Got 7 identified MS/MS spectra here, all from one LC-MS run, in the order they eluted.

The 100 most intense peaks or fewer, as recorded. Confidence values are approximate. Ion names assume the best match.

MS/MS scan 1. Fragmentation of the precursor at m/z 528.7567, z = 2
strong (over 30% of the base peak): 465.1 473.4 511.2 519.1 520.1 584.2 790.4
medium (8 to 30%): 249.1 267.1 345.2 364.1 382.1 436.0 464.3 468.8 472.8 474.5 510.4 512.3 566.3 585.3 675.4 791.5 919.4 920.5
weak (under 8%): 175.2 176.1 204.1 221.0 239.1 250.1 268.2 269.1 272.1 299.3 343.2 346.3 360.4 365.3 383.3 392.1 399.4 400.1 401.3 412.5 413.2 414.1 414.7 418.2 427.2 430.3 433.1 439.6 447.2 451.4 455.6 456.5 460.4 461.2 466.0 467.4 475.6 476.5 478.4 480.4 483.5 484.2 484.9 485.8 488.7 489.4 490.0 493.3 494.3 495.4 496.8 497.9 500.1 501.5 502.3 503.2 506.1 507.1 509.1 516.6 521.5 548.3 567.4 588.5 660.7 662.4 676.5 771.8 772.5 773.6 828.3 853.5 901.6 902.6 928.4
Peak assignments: y2 = 204.1; y4 = 473.4; y6 = 675.4; y7 = 790.4; y8 = 919.4; b2 = 267.1; b3 = 382.1; b5 = 584.2; y3-NH3 = 343.2; b2-H2O = 249.1; b3-H2O = 364.1; a2 = 239.1; precursor-H2O 2+ = 520.1; b3-H2O M+1 = 365.3; y4 M+1 = 474.5; b5 M+1 = 585.3; y6 M+1 = 676.5; y7 M+1 = 791.5; y8 M+1 = 920.5
Proposed sequence: HEDSDIRGK
Reliability: 0.99

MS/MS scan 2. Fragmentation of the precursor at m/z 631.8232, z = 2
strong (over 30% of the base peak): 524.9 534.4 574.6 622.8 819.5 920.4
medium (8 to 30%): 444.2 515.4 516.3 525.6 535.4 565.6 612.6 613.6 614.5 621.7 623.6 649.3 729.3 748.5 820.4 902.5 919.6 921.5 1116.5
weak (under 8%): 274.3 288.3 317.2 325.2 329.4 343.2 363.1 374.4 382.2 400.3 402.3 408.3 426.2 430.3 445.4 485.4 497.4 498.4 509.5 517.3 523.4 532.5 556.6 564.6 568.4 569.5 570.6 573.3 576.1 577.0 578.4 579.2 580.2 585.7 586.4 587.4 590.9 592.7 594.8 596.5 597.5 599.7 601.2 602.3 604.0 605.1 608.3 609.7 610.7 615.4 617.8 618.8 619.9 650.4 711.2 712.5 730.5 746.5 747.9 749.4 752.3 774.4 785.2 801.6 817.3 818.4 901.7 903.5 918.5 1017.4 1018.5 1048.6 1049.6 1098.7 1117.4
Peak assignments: y5 = 534.4; y6 = 649.3; y7 = 748.5; y8 = 819.5; y9 = 920.4; y10 = 1048.6; y10 2+ = 524.9; y11 2+ = 574.6; b3 = 343.2; b4 = 444.2; b5 = 515.4; b6 = 614.5; b7 = 729.3; b10 = 1017.4; b11 = 1116.5; y9-H2O = 902.5; y11-H2O 2+ = 565.6; b4-H2O = 426.2; b5-H2O = 497.4; b6-H2O = 596.5; precursor-H2O 2+ = 622.8; y5 M+1 = 535.4; b6 M+1 = 615.4; y6 M+1 = 650.4; y7 M+1 = 749.4; y8 M+1 = 820.4; y9 M+1 = 921.5; b10 M+1 = 1018.5; y10 M+1 = 1049.6; b11 M+1 = 1117.4
Proposed sequence: DVKTAVDC[Carbamidomethyl]GAVK
Reliability: 0.99

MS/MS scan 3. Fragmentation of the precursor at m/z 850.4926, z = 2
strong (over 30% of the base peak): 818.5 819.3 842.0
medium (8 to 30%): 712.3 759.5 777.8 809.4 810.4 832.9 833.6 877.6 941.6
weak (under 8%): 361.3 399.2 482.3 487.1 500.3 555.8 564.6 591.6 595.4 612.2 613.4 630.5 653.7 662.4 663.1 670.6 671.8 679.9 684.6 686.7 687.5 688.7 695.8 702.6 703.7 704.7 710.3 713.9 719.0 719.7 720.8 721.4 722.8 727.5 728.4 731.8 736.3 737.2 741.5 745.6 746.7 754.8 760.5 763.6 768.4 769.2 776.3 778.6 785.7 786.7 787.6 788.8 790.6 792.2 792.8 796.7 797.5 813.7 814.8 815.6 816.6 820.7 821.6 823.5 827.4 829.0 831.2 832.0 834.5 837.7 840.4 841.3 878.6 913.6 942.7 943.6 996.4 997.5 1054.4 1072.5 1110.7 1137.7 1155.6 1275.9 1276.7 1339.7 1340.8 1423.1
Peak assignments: y7 = 759.5; b8 = 941.6; b12 = 1339.7; b14 2+ = 777.8; y7-H2O = 741.5; y8-H2O = 840.4; b4-H2O = 482.3; b6-NH3 = 712.3; a8 = 913.6; y7 M+1 = 760.5; b8 M+1 = 942.7; b12 M+1 = 1340.8
Proposed sequence: RVPM[Oxidation]KTLVPATETIK
Reliability: 0.99

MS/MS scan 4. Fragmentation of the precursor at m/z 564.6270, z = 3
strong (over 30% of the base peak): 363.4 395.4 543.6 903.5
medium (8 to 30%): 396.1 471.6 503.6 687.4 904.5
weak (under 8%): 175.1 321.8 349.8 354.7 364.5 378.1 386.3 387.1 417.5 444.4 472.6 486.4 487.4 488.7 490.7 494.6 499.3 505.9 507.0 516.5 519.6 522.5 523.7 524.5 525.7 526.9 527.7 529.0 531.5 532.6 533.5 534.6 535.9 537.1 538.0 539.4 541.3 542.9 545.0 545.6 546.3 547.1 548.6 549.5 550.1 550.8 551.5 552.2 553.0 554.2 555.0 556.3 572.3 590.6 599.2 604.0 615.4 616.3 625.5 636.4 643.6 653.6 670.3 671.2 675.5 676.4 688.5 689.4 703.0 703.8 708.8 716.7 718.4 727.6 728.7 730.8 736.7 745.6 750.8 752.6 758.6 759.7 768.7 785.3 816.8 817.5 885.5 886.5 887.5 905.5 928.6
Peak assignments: y6 2+ = 395.4; y8 2+ = 503.6; y12 2+ = 768.7; b5 = 687.4; b7 = 903.5; b5 M+1 = 688.5
Proposed sequence: RWTQDTDM[Oxidation]RVVLR
Reliability: 0.99

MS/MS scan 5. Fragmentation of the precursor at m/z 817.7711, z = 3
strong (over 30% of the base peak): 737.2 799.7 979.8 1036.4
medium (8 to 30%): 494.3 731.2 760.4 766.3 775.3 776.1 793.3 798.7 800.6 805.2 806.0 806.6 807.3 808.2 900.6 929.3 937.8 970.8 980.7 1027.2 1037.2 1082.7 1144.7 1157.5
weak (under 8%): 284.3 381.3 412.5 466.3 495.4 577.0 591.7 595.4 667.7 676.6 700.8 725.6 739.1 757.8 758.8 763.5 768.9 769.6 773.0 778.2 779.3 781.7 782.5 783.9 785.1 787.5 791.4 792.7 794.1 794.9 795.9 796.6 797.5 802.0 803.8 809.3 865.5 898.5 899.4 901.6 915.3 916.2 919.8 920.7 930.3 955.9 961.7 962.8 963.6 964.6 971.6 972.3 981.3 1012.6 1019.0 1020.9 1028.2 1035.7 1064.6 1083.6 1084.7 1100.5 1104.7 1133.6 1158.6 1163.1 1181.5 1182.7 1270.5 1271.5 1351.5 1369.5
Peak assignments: y2 = 284.3; y3 = 412.5; y6 = 725.6; y9 = 1082.7; y16 2+ = 900.6; y17 2+ = 929.3; y18 2+ = 979.8; y19 2+ = 1036.4; y20 2+ = 1104.7; y20 3+ = 737.2; b4 = 381.3; b5 = 494.3; b6 = 595.4; b10 = 937.8; b11 = 1100.5; b12 = 1157.5; b16 2+ = 807.3; b21 2+ = 1084.7; y18-H2O 2+ = 970.8; y19-H2O 2+ = 1027.2; b5 M+1 = 495.4; y9 M+1 = 1083.6; b12 M+1 = 1158.6
Proposed sequence: VGSHITGGDIYGIVNENSLIKHK
Reliability: 0.99

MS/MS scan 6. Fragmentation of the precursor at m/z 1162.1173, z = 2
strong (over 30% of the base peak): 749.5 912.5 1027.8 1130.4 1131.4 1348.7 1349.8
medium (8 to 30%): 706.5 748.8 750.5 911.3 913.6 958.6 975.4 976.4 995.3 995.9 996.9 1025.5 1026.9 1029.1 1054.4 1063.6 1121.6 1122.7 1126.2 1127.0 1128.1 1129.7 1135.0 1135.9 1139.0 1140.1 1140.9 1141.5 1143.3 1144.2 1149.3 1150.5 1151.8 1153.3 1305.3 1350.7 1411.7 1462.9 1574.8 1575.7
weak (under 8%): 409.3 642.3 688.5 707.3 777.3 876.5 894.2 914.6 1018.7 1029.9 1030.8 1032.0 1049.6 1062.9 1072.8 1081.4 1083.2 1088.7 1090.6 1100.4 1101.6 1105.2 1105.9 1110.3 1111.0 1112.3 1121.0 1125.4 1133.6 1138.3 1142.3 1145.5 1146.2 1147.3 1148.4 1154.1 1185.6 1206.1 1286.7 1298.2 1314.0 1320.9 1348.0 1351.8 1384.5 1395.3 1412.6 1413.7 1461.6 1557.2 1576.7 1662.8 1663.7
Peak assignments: y3 = 409.3; y6 = 749.5; y7 = 912.5; y8 = 1025.5; y11 = 1348.7; y14 = 1662.8; y17 2+ = 1027.8; b9 = 975.4; b11 = 1185.6; b13 = 1411.7; b14 = 1574.8; y9-NH3 = 1121.6; b9-NH3 = 958.6; b10-H2O or y18-H2O 2+ = 1054.4; precursor-H2O 2+ = 1153.3; y6 M+1 = 750.5; y7 M+1 = 913.6; b9 M+1 = 976.4; y9-NH3 M+1 = 1122.7; y11 M+1 = 1349.8; b13 M+1 = 1412.6; b14 M+1 = 1575.7; y14 M+1 = 1663.7
Proposed sequence: VVAPFM[Oxidation]SNIPLLLYPQDHPR
Reliability: 0.99

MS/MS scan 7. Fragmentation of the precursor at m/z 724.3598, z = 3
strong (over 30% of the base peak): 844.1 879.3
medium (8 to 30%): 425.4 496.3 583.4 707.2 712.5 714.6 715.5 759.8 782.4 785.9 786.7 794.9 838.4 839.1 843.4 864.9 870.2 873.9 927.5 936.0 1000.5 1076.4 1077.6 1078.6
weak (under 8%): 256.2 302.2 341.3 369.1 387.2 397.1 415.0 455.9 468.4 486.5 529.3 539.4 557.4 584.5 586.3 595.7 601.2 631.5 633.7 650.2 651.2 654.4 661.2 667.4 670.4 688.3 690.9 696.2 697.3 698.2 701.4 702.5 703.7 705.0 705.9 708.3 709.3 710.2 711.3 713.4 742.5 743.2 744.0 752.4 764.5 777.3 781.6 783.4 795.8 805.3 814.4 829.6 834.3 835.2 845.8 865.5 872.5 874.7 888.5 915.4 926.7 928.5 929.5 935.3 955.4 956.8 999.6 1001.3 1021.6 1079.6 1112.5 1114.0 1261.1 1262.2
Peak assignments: y3 = 425.4; y4 = 496.3; y5 = 583.4; y6 = 654.4; y7 = 782.4; y12 2+ = 707.2; y13 2+ = 742.5; y15 2+ = 843.4; y16 2+ = 879.3; y18 2+ = 1000.5; b3 = 302.2; b7 = 688.3; b9 = 872.5; b14 2+ = 759.8; b15 2+ = 794.9; b16 2+ = 838.4; b17 2+ = 873.9; y16-H2O 2+ = 870.2; b7-H2O = 670.4; b17-H2O 2+ = 864.9; y14 2+ or b15-H2O 2+ = 785.9; y5 M+1 = 584.5; y7 M+1 = 783.4
Proposed sequence: GDELADSALEIFKQASAYSR
Reliability: 0.99

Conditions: Sample organism: Mus musculus. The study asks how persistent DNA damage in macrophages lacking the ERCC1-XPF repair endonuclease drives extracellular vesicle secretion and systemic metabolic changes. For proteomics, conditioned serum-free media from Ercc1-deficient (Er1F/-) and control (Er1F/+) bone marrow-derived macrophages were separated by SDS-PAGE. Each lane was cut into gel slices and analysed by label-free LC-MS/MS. Recorded for this sample: run type: fraction series; material: bone marrow-derived macrophage conditioned medium; medium: serum-free medium; time: 24 hours culture; extract: SDS-PAGE gel slices, in-gel trypsin digest. The protein sample was treated with trypsin for digestion. The mass spectrometer used for acquisition was LTQ Orbitrap. MS2 resolution: low (0.5 m/z tolerance).